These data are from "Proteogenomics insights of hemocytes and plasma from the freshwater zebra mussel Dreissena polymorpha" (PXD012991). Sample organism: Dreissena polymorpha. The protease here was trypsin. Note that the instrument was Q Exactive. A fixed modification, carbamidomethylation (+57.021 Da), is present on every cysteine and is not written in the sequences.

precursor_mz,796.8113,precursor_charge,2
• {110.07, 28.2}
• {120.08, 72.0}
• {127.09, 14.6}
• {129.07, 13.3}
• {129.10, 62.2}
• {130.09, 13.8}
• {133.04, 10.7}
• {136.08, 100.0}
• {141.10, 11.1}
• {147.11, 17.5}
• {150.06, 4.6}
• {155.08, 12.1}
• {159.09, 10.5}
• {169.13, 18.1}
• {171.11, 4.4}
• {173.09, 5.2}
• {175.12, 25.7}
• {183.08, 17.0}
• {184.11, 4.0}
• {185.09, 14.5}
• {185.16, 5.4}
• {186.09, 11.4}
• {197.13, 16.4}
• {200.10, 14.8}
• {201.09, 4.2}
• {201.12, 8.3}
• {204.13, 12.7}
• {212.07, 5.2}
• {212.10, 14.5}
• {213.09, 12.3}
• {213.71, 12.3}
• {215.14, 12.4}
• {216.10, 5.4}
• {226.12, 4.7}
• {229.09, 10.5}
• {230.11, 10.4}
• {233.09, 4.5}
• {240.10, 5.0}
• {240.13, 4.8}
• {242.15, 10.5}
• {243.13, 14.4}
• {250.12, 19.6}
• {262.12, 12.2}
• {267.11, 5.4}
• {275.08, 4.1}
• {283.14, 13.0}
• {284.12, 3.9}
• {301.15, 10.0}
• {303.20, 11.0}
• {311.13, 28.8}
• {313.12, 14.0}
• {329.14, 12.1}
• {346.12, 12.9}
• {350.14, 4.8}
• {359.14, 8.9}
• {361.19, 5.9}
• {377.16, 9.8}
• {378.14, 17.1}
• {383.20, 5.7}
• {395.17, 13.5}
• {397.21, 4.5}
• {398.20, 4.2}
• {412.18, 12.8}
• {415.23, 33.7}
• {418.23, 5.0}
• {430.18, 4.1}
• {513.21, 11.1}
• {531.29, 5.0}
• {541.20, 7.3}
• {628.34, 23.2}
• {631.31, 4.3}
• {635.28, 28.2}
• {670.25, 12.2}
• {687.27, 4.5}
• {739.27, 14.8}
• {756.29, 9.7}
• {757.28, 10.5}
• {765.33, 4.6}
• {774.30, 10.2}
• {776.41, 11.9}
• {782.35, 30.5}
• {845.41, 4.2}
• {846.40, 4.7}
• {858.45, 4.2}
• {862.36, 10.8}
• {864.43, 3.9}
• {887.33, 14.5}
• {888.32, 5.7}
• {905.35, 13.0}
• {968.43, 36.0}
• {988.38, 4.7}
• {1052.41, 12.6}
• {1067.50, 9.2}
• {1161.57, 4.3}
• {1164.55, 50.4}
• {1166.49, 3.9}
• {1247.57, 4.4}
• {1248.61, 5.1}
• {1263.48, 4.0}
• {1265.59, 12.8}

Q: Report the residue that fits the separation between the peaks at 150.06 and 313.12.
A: The observed gap, 163.06, agrees with the residue mass of tyrosine (Y), 163.06.

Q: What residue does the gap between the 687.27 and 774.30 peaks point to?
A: A gap of 87.03 fits serine (S), residue mass 87.03.

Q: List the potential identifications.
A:
1. QEHYESMFNNYM - very high, 99%

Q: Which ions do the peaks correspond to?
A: 150.06 = y(1) | 313.12 = y(2) | 541.20 = y(4) | 395.17 = b(3) | 687.27 = b(5) | 774.30 = b(6) | 905.35 = b(7) | 1052.41 = b(8) | 240.10 = b(2)-H2O | 377.16 = b(3)-H2O | 378.14 = b(3)-NH3 | 670.25 = b(5)-NH3 | 756.29 = b(6)-H2O | 757.28 = b(6)-NH3 | 887.33 = b(7)-H2O | 888.32 = b(7)-NH3 | 1263.48 = b(10)-NH3 | 230.11 = a(2) | 110.07 = H immonium | 120.08 = F immonium | 136.08 = Y immonium

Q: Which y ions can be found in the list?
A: y1, y2 and y4.

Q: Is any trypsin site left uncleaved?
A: It has none.

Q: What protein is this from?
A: Xylose isomerase (DPMN_174955, A0A9D4E6C1), residues 191 to 202.